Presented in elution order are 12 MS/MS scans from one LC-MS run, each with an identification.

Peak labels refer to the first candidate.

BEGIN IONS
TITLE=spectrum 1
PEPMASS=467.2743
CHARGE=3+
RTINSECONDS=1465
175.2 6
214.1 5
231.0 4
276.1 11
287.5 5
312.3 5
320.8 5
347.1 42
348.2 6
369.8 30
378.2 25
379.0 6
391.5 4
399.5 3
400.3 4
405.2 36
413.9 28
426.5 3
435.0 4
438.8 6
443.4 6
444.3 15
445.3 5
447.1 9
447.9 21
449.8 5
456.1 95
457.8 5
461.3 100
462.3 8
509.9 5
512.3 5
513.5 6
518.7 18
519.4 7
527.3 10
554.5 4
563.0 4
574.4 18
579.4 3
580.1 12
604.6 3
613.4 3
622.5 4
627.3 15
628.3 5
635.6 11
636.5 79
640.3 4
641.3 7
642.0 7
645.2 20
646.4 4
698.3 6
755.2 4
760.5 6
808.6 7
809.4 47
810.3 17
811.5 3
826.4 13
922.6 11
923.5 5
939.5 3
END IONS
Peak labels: 175.2 [y1 +R], 276.1 [y2 +T], 347.1 [y3 +A], 574.4 [y5 +LN], 645.2 [y6 +A], 580.1 [y10^2], 636.5 [y11^2 +L], 640.3 [b5], 378.2 [b6^2 +D], 826.4 [b7 +A], 413.9 [b7^2], 939.5 [b8 +L], 527.3 [b9^2 +N], 563.0 [b10^2 +A], 613.4 [b11^2 +T], 214.1 [a2], 405.2 [b7-18^2 or b7-17^2], 518.7 [b9-18^2 or b9-17^2], 627.3 [y11-18^2 or y6-18], 646.4 [y6 13C]
Putative IDs:
#1 KLRIEDALNATR [99%]
Calculated monoisotopic mass: 1398.7943 Da | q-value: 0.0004 | Taxon: Trichococcus patagoniensis | Order not shown by the fragments: R3-E5

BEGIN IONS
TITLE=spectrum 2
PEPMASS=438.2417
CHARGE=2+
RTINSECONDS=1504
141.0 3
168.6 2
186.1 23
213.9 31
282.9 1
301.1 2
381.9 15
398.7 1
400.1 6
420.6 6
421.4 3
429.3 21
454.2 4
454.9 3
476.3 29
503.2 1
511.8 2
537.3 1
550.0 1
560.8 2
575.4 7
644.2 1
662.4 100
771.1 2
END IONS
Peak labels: 476.3 [y4], 575.4 [y5 +V], 662.4 [y6 +S], 213.9 [b2 +NV], 301.1 [b3 +S], 400.1 [b4 +V], 537.3 [b6-17], 186.1 [a2], 429.3 [precursor-18^2]
Putative IDs:
#1 NVSVPGFR [90%]
Calculated monoisotopic mass: 874.4661 Da | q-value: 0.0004 | Taxon: Trichococcus patagoniensis | Order not shown by the fragments: N1-V2, P5-R8

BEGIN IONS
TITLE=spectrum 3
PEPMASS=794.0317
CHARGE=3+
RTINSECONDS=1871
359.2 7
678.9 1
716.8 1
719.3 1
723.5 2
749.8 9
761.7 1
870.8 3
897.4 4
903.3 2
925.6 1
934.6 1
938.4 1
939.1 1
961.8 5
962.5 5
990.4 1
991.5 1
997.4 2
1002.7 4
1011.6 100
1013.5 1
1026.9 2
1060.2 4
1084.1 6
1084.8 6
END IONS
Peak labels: 359.2 [y3 +PQD], 897.4 [b15^2], 961.8 [b16^2 +E], 1011.6 [b17^2 +V], 1060.2 [b18^2 +P], 749.8 [b19^3 +Q], 1002.7 [b17-18^2]
Putative IDs:
#1 TDKAGSYHFEWDKEVEVPQD [90%]
Calculated monoisotopic mass: 2379.0655 Da | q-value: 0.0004 | Taxon: Trichococcus patagoniensis | Order not shown by the fragments: T1-V15

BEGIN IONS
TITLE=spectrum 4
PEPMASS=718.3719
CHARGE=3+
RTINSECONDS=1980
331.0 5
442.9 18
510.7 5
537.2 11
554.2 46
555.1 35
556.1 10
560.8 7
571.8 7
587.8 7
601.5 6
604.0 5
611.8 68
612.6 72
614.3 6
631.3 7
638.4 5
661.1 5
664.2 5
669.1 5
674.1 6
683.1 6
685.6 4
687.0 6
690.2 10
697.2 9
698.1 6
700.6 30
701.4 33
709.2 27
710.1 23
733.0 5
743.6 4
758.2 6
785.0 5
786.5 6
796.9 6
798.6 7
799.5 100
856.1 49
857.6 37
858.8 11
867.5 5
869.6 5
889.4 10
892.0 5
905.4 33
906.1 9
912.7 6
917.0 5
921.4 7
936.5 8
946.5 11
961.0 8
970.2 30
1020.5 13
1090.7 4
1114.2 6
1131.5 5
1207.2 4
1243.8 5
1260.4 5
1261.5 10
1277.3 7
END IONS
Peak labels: 614.3 [y5], 906.1 [y7 +YE], 510.7 [y8^2 +N], 554.2 [y9^2 +S], 611.8 [y10^2 +D], 669.1 [y11^2 +D], 799.5 [y13^2 +YP], 856.1 [y14^2 +L], 905.4 [y15^2 +V], 970.2 [y16^2 +E], 442.9 [b4], 798.6 [b14^2], 889.4 [y7-17], 697.2 [b12-18^2 or b12-17^2], 709.2 [y12-17^2 or y12-18^2], 1020.5 [y17^2 or y8]
Putative IDs:
#1 ITEVLYPDDSNYEGRLLR [99%]
Calculated monoisotopic mass: 2152.0800 Da | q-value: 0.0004 | Taxon: Trichococcus patagoniensis | Order not shown by the fragments: I1-T2, Y6-P7, Y12-E13, R15-R18

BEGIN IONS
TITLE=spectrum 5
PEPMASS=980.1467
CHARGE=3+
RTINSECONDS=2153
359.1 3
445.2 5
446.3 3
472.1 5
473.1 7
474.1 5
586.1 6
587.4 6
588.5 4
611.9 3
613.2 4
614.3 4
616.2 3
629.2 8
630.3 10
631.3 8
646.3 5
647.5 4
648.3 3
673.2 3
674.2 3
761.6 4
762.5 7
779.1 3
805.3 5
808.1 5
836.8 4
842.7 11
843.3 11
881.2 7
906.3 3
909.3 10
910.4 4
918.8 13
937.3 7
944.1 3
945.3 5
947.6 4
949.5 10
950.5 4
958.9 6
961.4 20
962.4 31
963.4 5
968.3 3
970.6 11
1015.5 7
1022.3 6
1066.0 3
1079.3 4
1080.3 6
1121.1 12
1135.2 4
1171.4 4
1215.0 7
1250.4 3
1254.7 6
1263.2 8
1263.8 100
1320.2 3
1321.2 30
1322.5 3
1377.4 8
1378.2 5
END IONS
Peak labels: 909.3 [y8], 970.6 [y17^2], 1121.1 [y20^2 +GED], 1263.8 [y23^2 +PST], 1321.2 [y24^2 +D], 918.8 [y25^3 +L], 958.9 [b18^2], 1015.5 [b19^2 +L], 1066.0 [b20^2 +T], 961.4 [y17-18^2], 910.4 [y8 13C]
Putative IDs:
#1 LALDPSTGEDYRAQNGDLLTFNAEEAK [90%]
Calculated monoisotopic mass: 2937.3992 Da | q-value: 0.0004 | Taxon: Trichococcus patagoniensis | Order not shown by the fragments: L1-A2, P5-T7, G8-D10, Y11-L18, F21-K27

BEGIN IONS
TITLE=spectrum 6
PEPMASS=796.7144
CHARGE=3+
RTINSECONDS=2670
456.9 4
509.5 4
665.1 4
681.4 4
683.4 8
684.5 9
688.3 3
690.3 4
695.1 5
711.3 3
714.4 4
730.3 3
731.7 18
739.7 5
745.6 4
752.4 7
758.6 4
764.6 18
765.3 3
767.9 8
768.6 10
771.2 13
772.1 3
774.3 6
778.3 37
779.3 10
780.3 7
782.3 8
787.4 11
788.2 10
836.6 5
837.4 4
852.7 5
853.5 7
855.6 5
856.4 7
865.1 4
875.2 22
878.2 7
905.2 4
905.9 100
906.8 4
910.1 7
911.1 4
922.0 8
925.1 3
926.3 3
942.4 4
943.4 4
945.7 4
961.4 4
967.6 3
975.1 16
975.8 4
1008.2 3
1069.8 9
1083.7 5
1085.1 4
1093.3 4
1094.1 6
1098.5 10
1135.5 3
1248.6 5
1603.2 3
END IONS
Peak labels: 853.5 [y15^2], 910.1 [y16^2 +L], 967.6 [y17^2 +D], 683.4 [b6], 1098.5 [b20-18^2]
Putative IDs:
#1 NNIIDLMPDQENIDEMGGTLR [90%]
Calculated monoisotopic mass: 2387.1097 Da | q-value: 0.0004 | Taxon: Trichococcus patagoniensis | Order not shown by the fragments: N1-I4, M7-R21

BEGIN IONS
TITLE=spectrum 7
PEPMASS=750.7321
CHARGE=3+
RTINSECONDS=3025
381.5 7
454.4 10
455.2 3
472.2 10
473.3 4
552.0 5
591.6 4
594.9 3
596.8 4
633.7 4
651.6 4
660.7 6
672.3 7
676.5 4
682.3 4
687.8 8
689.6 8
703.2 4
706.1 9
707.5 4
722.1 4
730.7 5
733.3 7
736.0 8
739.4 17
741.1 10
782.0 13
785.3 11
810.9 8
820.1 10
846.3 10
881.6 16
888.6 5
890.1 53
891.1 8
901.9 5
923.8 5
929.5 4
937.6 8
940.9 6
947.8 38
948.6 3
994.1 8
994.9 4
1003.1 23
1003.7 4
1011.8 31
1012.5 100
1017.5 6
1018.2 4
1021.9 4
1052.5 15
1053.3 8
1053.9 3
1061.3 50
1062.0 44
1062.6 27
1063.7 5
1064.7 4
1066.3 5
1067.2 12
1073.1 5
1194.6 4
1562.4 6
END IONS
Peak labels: 682.3 [y6], 596.8 [y10^2], 782.0 [y14^2], 890.1 [y16^2 +SE], 947.8 [y17^2 +D], 1012.5 [y18^2 +E], 1061.3 [y19^2 +V], 472.2 [b4], 785.3 [b14^2], 901.9 [b16^2 +SF], 1003.1 [y18-18^2], 454.4 [b4-18], 846.3 [y15^2 or a8], 1052.5 [b19^2 or y19-18^2], 473.3 [b4 13C]
Putative IDs:
#1 KVEDSEGEIARLLQSFETAK [99%]
Calculated monoisotopic mass: 2249.1539 Da | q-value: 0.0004 | Taxon: Trichococcus patagoniensis | Order not shown by the fragments: S5-E6, G7-A10, R11-Q14, S15-F16, E17-K20

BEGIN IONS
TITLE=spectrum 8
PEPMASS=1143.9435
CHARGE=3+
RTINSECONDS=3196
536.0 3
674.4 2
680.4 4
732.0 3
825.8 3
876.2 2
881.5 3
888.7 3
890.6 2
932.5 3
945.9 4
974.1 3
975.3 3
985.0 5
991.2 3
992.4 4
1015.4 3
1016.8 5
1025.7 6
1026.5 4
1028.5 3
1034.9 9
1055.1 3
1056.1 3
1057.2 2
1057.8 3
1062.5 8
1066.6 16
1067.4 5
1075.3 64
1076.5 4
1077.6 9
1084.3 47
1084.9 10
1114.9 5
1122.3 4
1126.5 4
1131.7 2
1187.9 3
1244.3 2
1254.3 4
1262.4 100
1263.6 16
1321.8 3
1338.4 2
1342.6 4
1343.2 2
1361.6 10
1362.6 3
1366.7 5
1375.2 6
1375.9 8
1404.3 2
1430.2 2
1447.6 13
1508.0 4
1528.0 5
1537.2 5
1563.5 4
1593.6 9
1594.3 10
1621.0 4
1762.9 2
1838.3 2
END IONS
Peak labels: 680.4 [y6], 1262.4 [y11], 1361.6 [y12 +V], 732.0 [y13^2 +T], 1447.6 [y26^2], 890.6 [b15^2], 1034.9 [b18^2 +STT], 1084.3 [b19^2 +V], 1375.9 [b24^2], 1537.2 [b27^2 +PLL], 1594.3 [b28^2 +L], 1075.3 [b19-18^2], 1263.6 [y11 13C], 1362.6 [y12 13C]
Putative IDs:
#1 YWGEPIPVIHWENGTSTTVPENELPLLLPK [90%]
Calculated monoisotopic mass: 3428.7656 Da | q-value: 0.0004 | Taxon: Trichococcus patagoniensis | Order not shown by the fragments: Y1-E4, P5-T15, S16-T17, P20-L24, P25-L27, P29-K30

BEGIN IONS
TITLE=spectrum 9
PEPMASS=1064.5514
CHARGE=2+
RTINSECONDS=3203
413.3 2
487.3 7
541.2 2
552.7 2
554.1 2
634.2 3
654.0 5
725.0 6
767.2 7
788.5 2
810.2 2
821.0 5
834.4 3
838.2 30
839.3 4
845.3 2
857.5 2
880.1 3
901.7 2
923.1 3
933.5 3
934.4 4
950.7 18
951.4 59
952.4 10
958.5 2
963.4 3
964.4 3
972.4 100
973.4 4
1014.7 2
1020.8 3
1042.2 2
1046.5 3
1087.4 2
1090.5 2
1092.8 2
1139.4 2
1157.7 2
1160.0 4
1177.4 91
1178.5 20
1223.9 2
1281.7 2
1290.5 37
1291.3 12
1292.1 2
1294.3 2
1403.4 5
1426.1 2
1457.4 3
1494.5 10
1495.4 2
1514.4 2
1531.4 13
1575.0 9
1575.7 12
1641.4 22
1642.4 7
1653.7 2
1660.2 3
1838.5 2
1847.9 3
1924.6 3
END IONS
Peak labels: 487.3 [y5], 634.2 [y6 +F], 834.4 [y8 +AE], 1177.4 [y11 +PMD], 1290.5 [y12 +L], 1403.4 [y13 +I], 1531.4 [y14 +Q], 972.4 [y17^2 +PWE], 725.0 [b6], 838.2 [b7 +I], 951.4 [b8 +L], 1294.3 [b11 +PMD], 1494.5 [b13 +AE], 1641.4 [b14 +F], 1924.6 [b17 +PVS], 1514.4 [y14-17], 934.4 [b8-17], 810.2 [a7], 839.3 [b7 13C], 952.4 [b8 13C], 1178.5 [y11 13C], 1291.3 [y12 13C], 1495.4 [b13 13C]
Putative IDs:
#1 ALPWEQILPMDAEFPVSGK [99%]
Calculated monoisotopic mass: 2127.0711 Da | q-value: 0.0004 | Taxon: Trichococcus patagoniensis | Order not shown by the fragments: A1-L2, P3-E5, P9-D11, A12-E13, P15-S17, G18-K19

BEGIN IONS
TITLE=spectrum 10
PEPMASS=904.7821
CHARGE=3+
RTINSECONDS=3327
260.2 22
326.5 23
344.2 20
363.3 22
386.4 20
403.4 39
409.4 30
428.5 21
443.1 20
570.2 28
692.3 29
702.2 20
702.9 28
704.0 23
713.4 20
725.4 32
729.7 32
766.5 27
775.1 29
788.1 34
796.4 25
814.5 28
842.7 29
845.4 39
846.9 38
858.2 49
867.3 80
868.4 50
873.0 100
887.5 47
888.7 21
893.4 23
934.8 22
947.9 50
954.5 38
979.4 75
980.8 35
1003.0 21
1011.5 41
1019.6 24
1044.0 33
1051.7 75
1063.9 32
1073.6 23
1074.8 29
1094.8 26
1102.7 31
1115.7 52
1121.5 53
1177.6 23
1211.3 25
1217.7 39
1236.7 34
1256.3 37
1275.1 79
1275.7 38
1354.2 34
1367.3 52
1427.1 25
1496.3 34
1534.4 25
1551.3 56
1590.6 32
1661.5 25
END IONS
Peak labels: 260.2 [y2 +LK], 979.4 [y8], 1236.7 [y10 +WA], 846.9 [y14^2], 954.5 [y16^2 +TN], 1256.3 [y21^2], 692.3 [b6], 867.3 [b15^2]
Putative IDs:
#1 SNVNNYLTNQLTNWANMNNVFLK [90%]
Calculated monoisotopic mass: 2711.3126 Da | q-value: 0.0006 | Taxon: Trichococcus patagoniensis | Order not shown by the fragments: S1-N2, V3-Y6, T8-N9, Q10-N13, W14-A15, N16-F21, L22-K23

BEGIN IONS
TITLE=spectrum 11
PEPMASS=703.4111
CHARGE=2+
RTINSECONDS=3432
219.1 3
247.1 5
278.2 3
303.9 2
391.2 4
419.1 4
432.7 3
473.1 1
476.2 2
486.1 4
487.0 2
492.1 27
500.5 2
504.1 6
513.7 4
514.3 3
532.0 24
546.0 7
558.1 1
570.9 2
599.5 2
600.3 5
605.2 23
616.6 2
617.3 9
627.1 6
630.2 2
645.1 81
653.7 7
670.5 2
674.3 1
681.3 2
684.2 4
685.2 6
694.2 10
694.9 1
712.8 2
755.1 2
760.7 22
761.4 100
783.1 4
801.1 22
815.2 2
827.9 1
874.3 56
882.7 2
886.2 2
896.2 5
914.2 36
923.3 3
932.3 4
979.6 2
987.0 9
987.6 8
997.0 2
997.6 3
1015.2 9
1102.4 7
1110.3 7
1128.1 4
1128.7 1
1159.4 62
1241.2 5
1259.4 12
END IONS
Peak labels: 492.1 [y4], 605.2 [y5 +L], 761.4 [y7 +GV], 874.3 [y8 +I], 1102.4 [y10 +DL], 1159.4 [y11 +G], 653.7 [y12^2 +F], 247.1 [b2 +VF], 419.1 [b4 +GD], 532.0 [b5 +L], 645.1 [b6 +I], 801.1 [b8 +GV], 914.2 [b9 +L], 1015.2 [b10 +T], 1259.4 [b12 +LM], 627.1 [b6-18], 684.2 [b7-18], 783.1 [b8-18], 896.2 [b9-18], 1110.3 [b11-18], 219.1 [a2], 504.1 [a5], 617.3 [a6], 694.2 [precursor-18^2]
Putative IDs:
#1 VFGDLIGVLTLMK [99%]
Calculated monoisotopic mass: 1404.8051 Da | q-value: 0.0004 | Taxon: Trichococcus patagoniensis | Order not shown by the fragments: G7-V8, L11-M12

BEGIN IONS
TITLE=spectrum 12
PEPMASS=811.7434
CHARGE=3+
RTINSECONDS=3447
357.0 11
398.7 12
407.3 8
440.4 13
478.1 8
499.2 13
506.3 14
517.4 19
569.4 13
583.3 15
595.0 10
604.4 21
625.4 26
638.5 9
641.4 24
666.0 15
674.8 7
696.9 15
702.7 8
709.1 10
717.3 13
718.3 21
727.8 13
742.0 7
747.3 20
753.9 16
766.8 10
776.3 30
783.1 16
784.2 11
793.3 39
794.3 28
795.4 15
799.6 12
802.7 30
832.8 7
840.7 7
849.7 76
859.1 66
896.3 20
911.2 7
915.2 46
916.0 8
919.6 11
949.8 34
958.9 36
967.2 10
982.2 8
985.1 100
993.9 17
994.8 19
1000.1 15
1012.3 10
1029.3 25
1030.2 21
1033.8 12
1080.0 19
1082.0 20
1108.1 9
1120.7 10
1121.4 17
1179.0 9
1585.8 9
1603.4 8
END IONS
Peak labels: 517.4 [y5], 604.4 [y6 +S], 717.3 [y7 +I], 896.3 [b8], 967.2 [b9 +A], 802.7 [b15^2], 859.1 [b16^2 +I], 915.2 [b17^2 +I], 958.9 [b18^2 +S], 994.8 [b19^2 +A], 499.2 [y5-18], 911.2 [y18-18^2], 478.1 [b4-18], 569.4 [b11-18^2], 793.3 [b15-18^2], 949.8 [b18-18^2]
Putative IDs:
#1 YAM(+15.99)NVAETASTFAETIISAATVR [90%]
Calculated monoisotopic mass: 2432.1893 Da | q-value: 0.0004 | Taxon: Trichococcus patagoniensis | Order not shown by the fragments: Y1-T8, S10-T15, A20-R23

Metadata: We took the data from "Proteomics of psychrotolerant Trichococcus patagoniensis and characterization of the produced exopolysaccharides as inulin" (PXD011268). The sample under study is from Trichococcus patagoniensis. Sample conditions: strain: DSM 18806T; material: cells; treatment: growth at 0 °C; extract: French press lysate, in-gel tryptic digest; fraction: gel slice b. Protein cleavage by trypsin. Acquisition: CID on LTQ Orbitrap. Fragment tolerance: 0.5 m/z.